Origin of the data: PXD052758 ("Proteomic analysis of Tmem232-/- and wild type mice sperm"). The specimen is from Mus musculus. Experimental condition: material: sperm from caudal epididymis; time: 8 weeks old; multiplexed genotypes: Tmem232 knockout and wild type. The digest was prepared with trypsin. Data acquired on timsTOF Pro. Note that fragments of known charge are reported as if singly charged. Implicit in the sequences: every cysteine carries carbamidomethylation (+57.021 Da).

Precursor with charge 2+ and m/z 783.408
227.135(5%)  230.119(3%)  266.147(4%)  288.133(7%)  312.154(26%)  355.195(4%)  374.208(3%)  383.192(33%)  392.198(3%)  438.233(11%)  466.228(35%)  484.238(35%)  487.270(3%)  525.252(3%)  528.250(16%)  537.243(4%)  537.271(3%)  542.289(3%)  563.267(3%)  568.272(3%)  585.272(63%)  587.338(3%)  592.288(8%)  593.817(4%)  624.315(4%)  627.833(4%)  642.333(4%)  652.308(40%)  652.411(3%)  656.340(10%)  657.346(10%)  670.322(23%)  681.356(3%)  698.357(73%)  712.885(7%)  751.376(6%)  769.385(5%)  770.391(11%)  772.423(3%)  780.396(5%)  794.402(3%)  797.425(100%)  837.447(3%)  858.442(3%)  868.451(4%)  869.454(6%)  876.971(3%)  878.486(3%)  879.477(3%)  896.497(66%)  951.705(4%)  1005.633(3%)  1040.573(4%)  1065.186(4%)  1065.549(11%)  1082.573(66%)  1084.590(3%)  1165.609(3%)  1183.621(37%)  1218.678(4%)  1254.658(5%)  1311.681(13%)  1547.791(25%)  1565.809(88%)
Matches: {"(+26.02)-DLGATWVVLGHSER": "90%"}
Mods: an acetaldehyde adduct on the N-terminus; Theoretical neutral mass: 1564.7998 Da; Backbone bonds with an ion: 10 of 13; Source protein: Triosephosphate isomerase (Tpi1, P17751); Protein positions: 86-99; Taxon: Mus musculus; Precursor neutral mass: 1564.801 Da; Order taken from the database: H11-R14
Peak identities: 797.425 -> y7+, 1565.809 -> precursor+, 698.357 -> y6+, 1082.573 -> y9+, 896.497 -> y8+, 585.272 -> y5+, 652.308 -> b6-H2O+, 1183.621 -> y10+, 466.228 -> b5-H2O+, 484.238 -> b5+, 383.192 -> b4+, 312.154 -> b3+, 670.322 -> b6+, 528.250 -> y4+, 1311.681 -> y12+, 1065.549 -> y9-NH3+, 656.340 -> y12++, 288.133 -> int TW, 712.885 -> y13++, 751.376 -> b7-H2O+, 227.135 -> a2+, 769.385 -> b7+, 1254.658 -> y11+, 780.396 -> y7-NH3+, 868.451 -> b8+, 627.833 -> y11++, 355.195 -> a4+, 878.486 -> y8-H2O+, 1165.609 -> y10-H2O+